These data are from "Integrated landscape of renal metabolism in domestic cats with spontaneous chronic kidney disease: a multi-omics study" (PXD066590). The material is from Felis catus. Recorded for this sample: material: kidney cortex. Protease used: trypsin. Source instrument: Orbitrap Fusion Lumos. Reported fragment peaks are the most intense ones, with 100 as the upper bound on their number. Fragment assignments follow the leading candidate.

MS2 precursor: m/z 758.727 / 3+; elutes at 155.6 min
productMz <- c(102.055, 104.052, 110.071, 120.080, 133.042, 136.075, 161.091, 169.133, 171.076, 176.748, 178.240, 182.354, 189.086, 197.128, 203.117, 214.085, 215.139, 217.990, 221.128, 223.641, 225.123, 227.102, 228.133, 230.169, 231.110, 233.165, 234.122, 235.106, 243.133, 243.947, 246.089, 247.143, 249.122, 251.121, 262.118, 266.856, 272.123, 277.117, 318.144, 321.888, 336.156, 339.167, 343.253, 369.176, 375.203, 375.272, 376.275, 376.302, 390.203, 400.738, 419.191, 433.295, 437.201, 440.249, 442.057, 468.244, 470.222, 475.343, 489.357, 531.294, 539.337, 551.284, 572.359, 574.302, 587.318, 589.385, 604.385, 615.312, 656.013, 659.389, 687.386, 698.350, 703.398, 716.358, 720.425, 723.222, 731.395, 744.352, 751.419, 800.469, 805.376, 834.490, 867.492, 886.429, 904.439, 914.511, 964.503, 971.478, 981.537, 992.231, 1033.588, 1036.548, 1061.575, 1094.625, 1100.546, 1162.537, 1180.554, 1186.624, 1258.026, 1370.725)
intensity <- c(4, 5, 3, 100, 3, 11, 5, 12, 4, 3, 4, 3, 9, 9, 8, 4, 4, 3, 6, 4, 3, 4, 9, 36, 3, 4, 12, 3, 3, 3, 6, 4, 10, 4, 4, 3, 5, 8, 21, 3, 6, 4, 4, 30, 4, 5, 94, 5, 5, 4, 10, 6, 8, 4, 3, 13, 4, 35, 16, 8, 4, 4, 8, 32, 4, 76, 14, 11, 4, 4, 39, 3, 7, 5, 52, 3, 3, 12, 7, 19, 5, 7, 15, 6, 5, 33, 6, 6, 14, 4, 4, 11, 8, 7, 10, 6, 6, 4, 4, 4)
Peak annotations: 376.275 -> y1 +K(tmt), 475.343 -> y2 +V, 589.385 -> y3 +N, 720.425 -> y4 +M, 867.492 -> y5 +F, 981.537 -> y6 +N, 1094.625 -> y7 +L, 1370.725 -> y9 +FE, 189.086 -> b2 +TS, 336.156 -> b3 +F, 437.201 -> b4 +T, 805.376 -> b8, 904.439 -> b9 +V, 1180.554 -> b11 +FE, 572.359 -> y3-NH3, 703.398 -> y4-NH3, 964.503 -> y6-NH3, 171.076 -> b2-H2O, 318.144 -> b3-H2O, 419.191 -> b4-H2O, 615.312 -> b6-H2O, 886.429 -> b9-H2O, 1162.537 -> b11-H2O, 161.091 -> a2, 169.133 -> int(PV-CO), 197.128 -> int(PV), 215.139 -> int(EL-CO), 221.128 -> int(FT-CO), 225.123 -> int(EL-H2O), 228.133 -> int(LN), 234.122 -> int(NF-CO), 235.106 -> int(SF), 243.133 -> int(EL), 246.089 -> int(MN), 247.143 -> int(VF), 249.122 -> int(FT), 262.118 -> int(NF), 272.123 -> int(VGD), 277.117 -> int(FE), 369.176 -> int(PVGD), 375.203 -> int(LNF), 390.203 -> int(FEL), 468.244 -> int(PVGDV), 102.055 -> immonium E, 104.052 -> immonium M, 120.080 -> immonium F, 230.169 -> intact tag
Candidates: {"TSFTPVGDVFELNFMNVK(tmt)": "99%"}
Calculated mass: 2273.1605 Da
Explained intensity: 65%
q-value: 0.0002
Protein match: Dolichyl-diphosphooligosaccharide--protein glycosyltransferase subunit 2 (RPN2, A0ABI8AH34)
Location: 365-382
Taxon: Felis catus